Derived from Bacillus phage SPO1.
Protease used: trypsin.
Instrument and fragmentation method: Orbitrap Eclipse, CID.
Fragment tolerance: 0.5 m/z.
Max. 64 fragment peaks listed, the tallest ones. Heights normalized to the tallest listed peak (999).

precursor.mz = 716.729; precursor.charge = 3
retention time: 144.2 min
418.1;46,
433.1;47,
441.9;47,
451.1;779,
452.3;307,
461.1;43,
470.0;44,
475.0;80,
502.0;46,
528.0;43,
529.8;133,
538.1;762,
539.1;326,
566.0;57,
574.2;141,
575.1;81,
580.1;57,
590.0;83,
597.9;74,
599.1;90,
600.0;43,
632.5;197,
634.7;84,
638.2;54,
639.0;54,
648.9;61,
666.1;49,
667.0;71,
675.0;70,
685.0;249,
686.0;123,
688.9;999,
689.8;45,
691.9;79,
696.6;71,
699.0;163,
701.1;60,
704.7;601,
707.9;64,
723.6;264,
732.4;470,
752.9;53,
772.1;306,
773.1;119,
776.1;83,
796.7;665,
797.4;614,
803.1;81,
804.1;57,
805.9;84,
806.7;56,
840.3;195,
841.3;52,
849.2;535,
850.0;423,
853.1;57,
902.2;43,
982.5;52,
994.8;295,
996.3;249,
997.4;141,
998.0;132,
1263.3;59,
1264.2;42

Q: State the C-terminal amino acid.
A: Lysine, K.

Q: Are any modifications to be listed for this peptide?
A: Yes, the peptide has a TMTpro tag on the N-terminus and a TMTpro tag on K14.

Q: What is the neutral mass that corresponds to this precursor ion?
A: With 1.00728 as the proton mass, (m/z − 1.00728) × 3 = 2147.165 Da.

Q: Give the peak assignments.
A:
451.1: y1+
538.1: y2+
685.0: y3+
772.1: y4+
475.0: b2+
803.1: b5+
1263.3: b9+
632.5: b9++
688.9: b10++
732.4: b11++
805.9: b12++
849.2: b13++
433.1: y1-H2O+
796.7: b12-H2O++
840.3: b13-H2O++
452.3: y1+ M+1
539.1: y2+ M+1
686.0: y3+ M+1
773.1: y4+ M+1
1264.2: b9+ M+1

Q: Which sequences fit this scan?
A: (tmtpro)-GISQITDEDISFSK(tmtpro), probability 0.99